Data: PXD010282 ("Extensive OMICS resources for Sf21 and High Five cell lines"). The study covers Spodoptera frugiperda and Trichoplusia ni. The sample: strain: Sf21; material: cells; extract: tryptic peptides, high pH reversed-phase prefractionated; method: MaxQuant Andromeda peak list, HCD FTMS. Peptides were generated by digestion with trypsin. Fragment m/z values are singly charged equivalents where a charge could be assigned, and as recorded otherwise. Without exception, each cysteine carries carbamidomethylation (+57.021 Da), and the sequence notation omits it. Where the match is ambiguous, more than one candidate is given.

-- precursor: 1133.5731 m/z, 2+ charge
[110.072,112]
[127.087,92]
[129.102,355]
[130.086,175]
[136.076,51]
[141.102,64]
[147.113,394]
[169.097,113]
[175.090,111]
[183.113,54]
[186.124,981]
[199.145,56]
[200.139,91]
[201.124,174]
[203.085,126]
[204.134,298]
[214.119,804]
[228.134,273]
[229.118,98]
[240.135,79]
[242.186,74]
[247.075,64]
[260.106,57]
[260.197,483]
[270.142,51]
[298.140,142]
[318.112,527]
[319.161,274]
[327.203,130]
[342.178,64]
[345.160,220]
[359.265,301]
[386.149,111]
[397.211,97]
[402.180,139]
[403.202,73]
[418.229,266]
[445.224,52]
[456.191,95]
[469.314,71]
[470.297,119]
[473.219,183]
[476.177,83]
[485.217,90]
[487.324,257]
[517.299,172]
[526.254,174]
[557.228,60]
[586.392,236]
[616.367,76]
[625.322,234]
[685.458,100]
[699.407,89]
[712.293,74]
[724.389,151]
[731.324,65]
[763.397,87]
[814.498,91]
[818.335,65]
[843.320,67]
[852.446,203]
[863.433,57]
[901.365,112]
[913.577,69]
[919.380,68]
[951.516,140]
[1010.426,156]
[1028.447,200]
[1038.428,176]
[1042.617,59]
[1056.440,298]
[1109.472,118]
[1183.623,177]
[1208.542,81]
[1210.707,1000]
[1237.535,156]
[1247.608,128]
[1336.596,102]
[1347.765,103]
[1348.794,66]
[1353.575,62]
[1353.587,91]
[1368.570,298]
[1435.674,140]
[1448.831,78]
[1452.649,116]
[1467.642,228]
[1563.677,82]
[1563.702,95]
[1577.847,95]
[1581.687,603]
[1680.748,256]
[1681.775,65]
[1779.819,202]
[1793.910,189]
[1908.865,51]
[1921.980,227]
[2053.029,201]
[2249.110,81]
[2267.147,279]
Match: NVMGASEETHPAEVEVVQVLK
Estimated confidence: firm
PTMs: none
Molecular formula: C97H160N26O34S
Calculated monoisotopic mass: 2265.1311 Da
Precursor mass error: +0.2 ppm
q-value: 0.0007
Observed mass: 2265.132 Da
Residues whose order the peaks leave open: N1-V2, S6-E7, P11-A12
Matched peaks: 110.07 is imm(H), 129.10 is y1-H2O, 130.09 is y1-NH3, 141.10 is int. PA-CO, 147.11 is y1, 169.10 is int. PA, 186.12 is a2, 199.15 is int. VV, 200.14 is int. VQ-CO, 201.12 is int. EV-CO, 214.12 is b2, 228.13 is int. VQ, 229.12 is int. EV, 242.19 is y2-H2O, 260.11 is int. MGA, 260.20 is y2, 298.14 is int. PAE, 327.20 is int. VVQ, 345.16 is b3, 359.27 is y3, 397.21 is int. PAEV, 402.18 is b4, 445.22 is a5, 456.19 is b5-NH3, 469.31 is y4-H2O, 470.30 is y4-NH3, 473.22 is b5, 487.32 is y4, 526.25 is int. PAEVE, 586.39 is y5, 625.32 is int. PAEVEV, 685.46 is y6, 814.50 is y7, 818.34 is b8, 901.37 is b9-H2O, 913.58 is y8, 919.38 is b9, 1028.45 is a10, 1038.43 is b10-H2O, 1042.62 is y9, 1056.44 is b10, 1210.71 is y11, 1347.77 is y12, 1353.58 is b13, 1452.65 is b14, 1563.68 is b15-H2O, 1577.85 is y14, 1581.69 is b15, 1680.75 is b16, 1779.82 is b17, 1793.91 is y16, 1921.98 is y18, 2053.03 is y19